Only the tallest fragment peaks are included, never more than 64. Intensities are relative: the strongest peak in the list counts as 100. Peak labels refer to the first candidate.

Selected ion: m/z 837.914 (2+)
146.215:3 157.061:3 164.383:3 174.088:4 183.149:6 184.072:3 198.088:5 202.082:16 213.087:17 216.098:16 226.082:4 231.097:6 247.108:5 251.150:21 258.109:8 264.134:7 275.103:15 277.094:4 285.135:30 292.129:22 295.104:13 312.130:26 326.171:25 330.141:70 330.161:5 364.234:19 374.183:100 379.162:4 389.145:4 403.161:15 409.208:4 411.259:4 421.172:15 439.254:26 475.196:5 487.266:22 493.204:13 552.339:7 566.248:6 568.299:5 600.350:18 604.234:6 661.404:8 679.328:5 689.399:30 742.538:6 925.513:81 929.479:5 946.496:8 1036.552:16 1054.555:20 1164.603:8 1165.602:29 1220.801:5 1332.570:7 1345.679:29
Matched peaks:
374.18 y3 +HFA
487.27 y4 +I
600.35 y5 +I
925.51 y8 +PDI
1054.56 y9 +E
1345.68 y11 +YQ
202.08 b2 +NS
330.14 b3 +Q
493.20 b4 +Y
1036.55 y9-H2O
1164.60 y10-H2O
184.07 b2-H2O
312.13 b3-H2O
475.20 b4-H2O
604.23 b5-NH3
174.09 a2
198.09 internal SQ-H2O
213.09 internal PD
216.10 internal SQ
251.15 internal IH
258.11 internal QE
264.13 internal QY-CO
285.14 internal HF
292.13 internal QY
326.17 internal PDI
364.23 internal IIH
379.16 internal SQY
403.16 internal YQE-H2O
421.17 internal YQE
439.25 internal PDII
552.34 internal PDIII
689.40 internal PDIIIH
Proposed sequence: NSQYQEPDIIIHFA (high)
Modified residues: none
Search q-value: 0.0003
Measured neutral mass: 1673.813 Da

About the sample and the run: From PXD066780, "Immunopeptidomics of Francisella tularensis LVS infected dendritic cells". The study identifies MHC class II peptides from Francisella tularensis presented by mouse bone marrow-derived dendritic cells infected with the LVS strain or its dsbA deletion mutant, with lipopolysaccharide-stimulated uninfected cells as controls. It also compares the proteomes of in vitro cultured LVS and LVS dsbA mutant bacteria by label-free quantitation. The peptides were analyzed without enzymatic digestion. Instrument = Q Exactive.